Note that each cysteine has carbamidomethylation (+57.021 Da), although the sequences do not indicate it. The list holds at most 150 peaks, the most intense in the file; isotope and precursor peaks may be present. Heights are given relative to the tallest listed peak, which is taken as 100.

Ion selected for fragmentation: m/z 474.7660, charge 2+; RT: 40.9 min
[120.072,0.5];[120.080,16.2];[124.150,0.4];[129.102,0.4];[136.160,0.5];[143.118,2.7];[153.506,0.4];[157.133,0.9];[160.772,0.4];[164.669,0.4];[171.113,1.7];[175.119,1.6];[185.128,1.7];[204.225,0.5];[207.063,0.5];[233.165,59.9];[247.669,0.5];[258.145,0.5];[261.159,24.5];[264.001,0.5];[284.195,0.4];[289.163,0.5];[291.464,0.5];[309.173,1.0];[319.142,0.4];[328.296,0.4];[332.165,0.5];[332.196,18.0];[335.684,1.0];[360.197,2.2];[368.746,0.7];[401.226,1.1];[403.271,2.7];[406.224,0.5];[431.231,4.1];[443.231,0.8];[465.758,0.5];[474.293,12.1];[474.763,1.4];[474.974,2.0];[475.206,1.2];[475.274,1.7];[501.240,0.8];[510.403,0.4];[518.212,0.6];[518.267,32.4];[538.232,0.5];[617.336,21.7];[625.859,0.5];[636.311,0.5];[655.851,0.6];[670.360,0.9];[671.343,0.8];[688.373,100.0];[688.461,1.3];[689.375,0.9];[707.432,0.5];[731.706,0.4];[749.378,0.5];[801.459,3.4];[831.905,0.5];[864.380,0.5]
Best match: LFVRGDNK - very weak, 35%
Neutral mass: 947.517 Da
Peak assignments:
| m/z | ion |
|---|---|
| 688.373 | b6 |
| 233.165 | a2 |
| 261.159 | b2 |
| 120.080 | imm. F |
| 335.684 | b6-H2O++ |
| 689.375 | b6 13C |
| 670.360 | b6-H2O |
| 671.343 | b6-NH3 |
| 465.758 | parent-H2O++ |
| 129.102 | y1-H2O |

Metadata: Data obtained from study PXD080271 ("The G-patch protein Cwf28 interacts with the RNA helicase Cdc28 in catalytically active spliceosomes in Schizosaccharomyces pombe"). Source organism: Schizosaccharomyces pombe. The peptides result from digestion with trypsin. Peptides were fragmented with HCD and the spectra were recorded on LTQ Orbitrap Elite.